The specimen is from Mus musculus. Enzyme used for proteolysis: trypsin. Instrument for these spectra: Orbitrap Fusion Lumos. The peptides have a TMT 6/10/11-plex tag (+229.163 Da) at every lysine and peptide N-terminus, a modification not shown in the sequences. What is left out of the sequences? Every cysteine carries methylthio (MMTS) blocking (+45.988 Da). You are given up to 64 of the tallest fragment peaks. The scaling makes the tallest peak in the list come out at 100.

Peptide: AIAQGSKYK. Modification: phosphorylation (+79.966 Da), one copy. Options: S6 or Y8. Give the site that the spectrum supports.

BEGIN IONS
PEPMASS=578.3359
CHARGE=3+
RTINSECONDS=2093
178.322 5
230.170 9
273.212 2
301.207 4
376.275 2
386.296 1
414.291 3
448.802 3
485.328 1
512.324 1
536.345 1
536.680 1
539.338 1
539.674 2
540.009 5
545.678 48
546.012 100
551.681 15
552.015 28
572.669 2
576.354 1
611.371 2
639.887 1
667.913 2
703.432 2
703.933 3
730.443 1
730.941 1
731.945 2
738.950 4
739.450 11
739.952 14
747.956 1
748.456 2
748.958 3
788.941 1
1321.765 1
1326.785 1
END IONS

It sits on S6: AIAQGS[+79.9663]KYK. Evidence: y3(2+) at 448.802 and y2 at 539.338. Fits S6. Does not fit Y8.

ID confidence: 0.99
Fragment ions:
545.68: p-H3PO4(3+)
230.17: cleaved tag
301.21: b1
414.29: b2
448.80: y3(2+)
611.37: y7-H3PO4(2+)
376.28: y1
667.91: y8-H3PO4(2+)
273.21: a1
485.33: b3
386.30: a2
539.34: y2